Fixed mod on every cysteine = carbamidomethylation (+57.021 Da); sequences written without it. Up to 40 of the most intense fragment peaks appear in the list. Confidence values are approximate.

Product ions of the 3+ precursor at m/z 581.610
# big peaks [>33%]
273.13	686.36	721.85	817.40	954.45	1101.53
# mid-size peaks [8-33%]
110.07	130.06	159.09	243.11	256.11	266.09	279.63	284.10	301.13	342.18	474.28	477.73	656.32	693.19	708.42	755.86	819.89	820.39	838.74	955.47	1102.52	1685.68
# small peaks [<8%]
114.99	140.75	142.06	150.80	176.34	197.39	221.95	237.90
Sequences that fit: {"NWNQVFHMPDLWR": 0.99}
PTMs: none
Backbone bonds with an ion: 6 of 12
Protein: F-box/LRR-repeat protein 3 (FBXL3, Q9UKT7)
Location: 65-77
Observed mass: 1741.808 Da
Order not shown by the fragments: N1-W2, N3-V5, P9-D10, L11-R13
Fragment matches:
y3 474.28
y5 686.36
y6 817.40
y7 954.45
y7^2 477.73
y8 1101.53
y11^2 721.85
b2 301.13
y10-NH3^2 656.32
b2-NH3 284.10
a2 273.13
internal NQ 243.11
internal NQV 342.18
Imm-H 110.07
Imm-W 159.09

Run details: Material from Homo sapiens was analysed. Protein digestion was performed with trypsin. Fragmentation: HCD.